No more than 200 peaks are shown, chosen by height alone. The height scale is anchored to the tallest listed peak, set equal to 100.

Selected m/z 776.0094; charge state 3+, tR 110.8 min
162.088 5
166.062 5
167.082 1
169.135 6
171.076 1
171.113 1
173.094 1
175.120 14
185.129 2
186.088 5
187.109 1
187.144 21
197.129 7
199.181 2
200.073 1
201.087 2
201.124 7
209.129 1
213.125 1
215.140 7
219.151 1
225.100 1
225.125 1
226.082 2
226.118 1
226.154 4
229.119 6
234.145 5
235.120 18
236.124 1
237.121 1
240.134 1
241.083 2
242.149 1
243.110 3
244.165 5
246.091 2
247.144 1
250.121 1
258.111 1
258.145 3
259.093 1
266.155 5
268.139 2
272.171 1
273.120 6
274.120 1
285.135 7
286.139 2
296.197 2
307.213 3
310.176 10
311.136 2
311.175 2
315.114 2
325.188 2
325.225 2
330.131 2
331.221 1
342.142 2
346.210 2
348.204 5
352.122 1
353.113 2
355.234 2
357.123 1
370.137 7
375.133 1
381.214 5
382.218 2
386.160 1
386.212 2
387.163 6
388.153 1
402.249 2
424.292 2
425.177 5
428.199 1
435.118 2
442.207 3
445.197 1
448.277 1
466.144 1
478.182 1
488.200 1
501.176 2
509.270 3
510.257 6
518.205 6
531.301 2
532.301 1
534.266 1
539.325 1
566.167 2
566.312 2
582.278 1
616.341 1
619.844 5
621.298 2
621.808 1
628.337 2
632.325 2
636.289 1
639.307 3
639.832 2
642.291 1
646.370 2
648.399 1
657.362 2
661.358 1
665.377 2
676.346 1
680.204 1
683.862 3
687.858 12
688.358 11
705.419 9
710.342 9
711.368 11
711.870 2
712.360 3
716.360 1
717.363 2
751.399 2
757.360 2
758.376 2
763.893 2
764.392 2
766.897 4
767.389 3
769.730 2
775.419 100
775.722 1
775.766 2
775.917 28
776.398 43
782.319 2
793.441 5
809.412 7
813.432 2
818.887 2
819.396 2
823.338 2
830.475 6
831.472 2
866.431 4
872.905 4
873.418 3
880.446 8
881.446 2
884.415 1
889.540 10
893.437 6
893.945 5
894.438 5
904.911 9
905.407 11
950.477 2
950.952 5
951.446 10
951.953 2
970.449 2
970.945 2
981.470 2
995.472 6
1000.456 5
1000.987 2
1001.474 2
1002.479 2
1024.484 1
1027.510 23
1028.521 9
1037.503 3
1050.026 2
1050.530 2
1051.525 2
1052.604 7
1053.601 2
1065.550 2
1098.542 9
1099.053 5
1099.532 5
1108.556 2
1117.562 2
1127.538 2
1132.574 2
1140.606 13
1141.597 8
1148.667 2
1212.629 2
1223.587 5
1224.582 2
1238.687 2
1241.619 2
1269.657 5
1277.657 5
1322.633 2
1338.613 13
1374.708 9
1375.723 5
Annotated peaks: 242.149: internal AVA, 273.120: b3, 310.176: y2, 330.131: internal AEE, 348.204: internal PHI, 370.137: b4-NH3, 381.214: y3, 382.218: y3 iso1, 387.163: b4, 435.118: internal GDM(ox)D, 501.176: b5-NH3, 510.257: y4, 518.205: b5, 566.312: internal PHIFA, 621.298: y5-H2O, 639.307: y5, 665.377: internal PHIFAV, 687.858: y12++, 688.358: y12++ iso1, 710.342: y6, 809.412: y7, 818.887: y14++, 819.396: y14++ iso1, 880.446: y8, 881.446: y8 iso1, 904.911: y16++, 905.407: y16++ iso1, 970.449: y17++, 970.945: y17++ iso1, 1027.510: y9, 1028.521: y9 iso1, 1140.606: y10, 1277.657: y11, 1374.708: y12
Putative peptide: SGQNMGDM(ox)DPHIFAVAEEAYK
Posterior probability: 99%
Modified residues: oxidation on M8; Molecular formula: C99H148N26O35S2; Theoretical neutral mass: 2325.0042 Da; Matched intensity: 23%; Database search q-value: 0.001; Measured neutral mass: 2325.006 Da; Specificity: one end was not made by the enzyme

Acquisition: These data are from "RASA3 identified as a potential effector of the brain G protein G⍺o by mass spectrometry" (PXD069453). Taxonomy: Mus musculus. Sample details: material: whole brain lysate immunoprecipitate; treatment: anti-Gαo IP, GTPγS; dose: 100 µM nucleotide; extract: gel plug in-gel tryptic digest. The enzyme used for digestion was trypsin. Fragmentation was carried out by HCD, with Q Exactive Plus as the instrument.